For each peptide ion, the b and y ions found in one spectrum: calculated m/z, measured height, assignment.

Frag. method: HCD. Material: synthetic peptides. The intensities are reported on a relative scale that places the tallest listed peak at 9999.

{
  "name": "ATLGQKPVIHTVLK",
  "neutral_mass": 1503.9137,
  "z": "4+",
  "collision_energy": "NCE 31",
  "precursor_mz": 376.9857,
  "peak_list": [[1034.672, 335, "y9"], [906.577, 4384, "y8"], [710.456, 1138, "y6"], [623.369, 1235, "b12++"], [610.380, 1665, "y11++"], [597.372, 1689, "y5"], [523.311, 540, "b10++"], [517.840, 1979, "y9++"], [478.633, 440, "y13+++"], [460.313, 1625, "y4"], [453.792, 1697, "y8++"], [444.950, 1165, "y12+++"], [407.256, 1094, "y11+++"], [359.265, 602, "y3"], [299.190, 430, "y5++"], [260.197, 2287, "y2"], [173.092, 2081, "b2"], [147.113, 9999, "y1"]]
}

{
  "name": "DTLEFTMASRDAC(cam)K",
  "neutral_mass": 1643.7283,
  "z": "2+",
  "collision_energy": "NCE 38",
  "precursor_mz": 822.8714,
  "peak_list": [[1428.661, 873, "y12"], [1315.577, 4558, "y11"], [1267.562, 1216, "b11"], [1186.534, 9203, "y10"], [1152.535, 339, "b10"], [1039.466, 9999, "y9"], [938.418, 6899, "y8"], [807.378, 4892, "y7"], [765.358, 320, "y13++"], [736.341, 2788, "y6"], [658.292, 851, "y11++"], [649.309, 1385, "y5"], [606.277, 316, "b5"], [593.771, 555, "y10++"], [520.237, 657, "y9++"], [493.208, 1078, "y4"], [469.713, 343, "y8++"], [459.209, 2228, "b4"], [378.181, 1897, "y3"], [330.166, 2944, "b3"], [307.143, 2448, "y2"], [217.082, 6601, "b2"], [147.113, 1462, "y1"]]
}

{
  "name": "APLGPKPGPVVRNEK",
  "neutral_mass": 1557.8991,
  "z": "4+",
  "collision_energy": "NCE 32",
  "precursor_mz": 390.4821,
  "peak_list": [[995.563, 4636, "y9"], [898.510, 1597, "y8"], [841.489, 1056, "y7"], [744.438, 1022, "y14++"], [744.436, 1022, "y6"], [695.912, 1822, "y13++"], [645.368, 1687, "y5"], [639.370, 3740, "y12++"], [610.859, 782, "y11++"], [562.333, 1294, "y10++"], [546.299, 517, "y4"], [498.285, 9999, "y9++"], [496.628, 1937, "y14+++"], [464.277, 4008, "y13+++"], [449.759, 3574, "y8++"], [426.582, 3874, "y12+++"], [421.248, 3674, "y7++"], [407.575, 651, "y11+++"], [372.722, 2093, "y6++"], [332.526, 1833, "y9+++"], [169.097, 1222, "b2"], [147.113, 2512, "y1"]]
}

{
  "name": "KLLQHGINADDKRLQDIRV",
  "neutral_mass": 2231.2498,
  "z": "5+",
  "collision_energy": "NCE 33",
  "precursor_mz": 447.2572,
  "peak_list": [[875.471, 221, "y15++"], [806.942, 745, "y14++"], [790.493, 109, "b7"], [778.431, 136, "y13++"], [743.441, 219, "y6"], [721.889, 1567, "y12++"], [677.409, 181, "b6"], [664.868, 813, "y11++"], [664.364, 449, "y17+++"], [630.357, 548, "y5"], [629.349, 1254, "y10++"], [626.670, 117, "y16+++"], [616.003, 156, "b16+++"], [583.983, 1376, "y15+++"], [571.836, 1705, "y9++"], [545.804, 417, "b10++"], [538.297, 696, "y14+++"], [514.322, 3857, "y8++"], [502.298, 1257, "y4"], [497.279, 67, "b13+++"], [488.290, 289, "b9++"], [483.329, 135, "b4"], [481.595, 446, "y12+++"], [452.772, 1243, "b8++"], [450.275, 1618, "y7++"], [443.581, 489, "y11+++"], [419.902, 294, "y10+++"], [395.750, 559, "b7++"], [387.271, 8876, "y3"], [381.560, 9999, "y9+++"], [372.224, 84, "y6++"], [364.205, 50, "b10+++"], [355.270, 402, "b3"], [343.217, 1404, "y8+++"], [339.208, 929, "b6++"], [310.698, 331, "b5++"], [302.184, 868, "b8+++"], [274.187, 676, "y2"], [242.186, 249, "b2"], [118.086, 475, "y1"]]
}

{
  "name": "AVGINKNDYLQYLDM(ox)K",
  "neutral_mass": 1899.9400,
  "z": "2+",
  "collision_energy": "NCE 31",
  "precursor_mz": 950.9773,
  "peak_list": [[1607.806, 1754, "b14"], [1560.736, 1686, "y12"], [1492.779, 716, "b13"], [1446.693, 604, "y11"], [1379.695, 647, "b12"], [1318.598, 2729, "y10"], [1216.632, 2553, "b11"], [1204.555, 594, "y9"], [1089.529, 2319, "y8"], [1088.573, 1820, "b10"], [975.489, 1172, "b9"], [926.465, 1208, "y7"], [915.459, 721, "y15++"], [865.925, 3654, "y14++"], [812.426, 2021, "b8"], [804.407, 536, "b14++"], [780.872, 2235, "y12++"], [723.850, 609, "y11++"], [697.399, 1213, "b7"], [690.351, 485, "b12++"], [685.323, 3559, "y5"], [608.820, 502, "b11++"], [583.356, 637, "b6"], [522.259, 2815, "y4"], [455.261, 1193, "b5"], [409.175, 5273, "y3"], [341.218, 1588, "b4"], [294.148, 9999, "y2"], [228.134, 5253, "b3"], [171.113, 2539, "b2"], [147.113, 1306, "y1"]]
}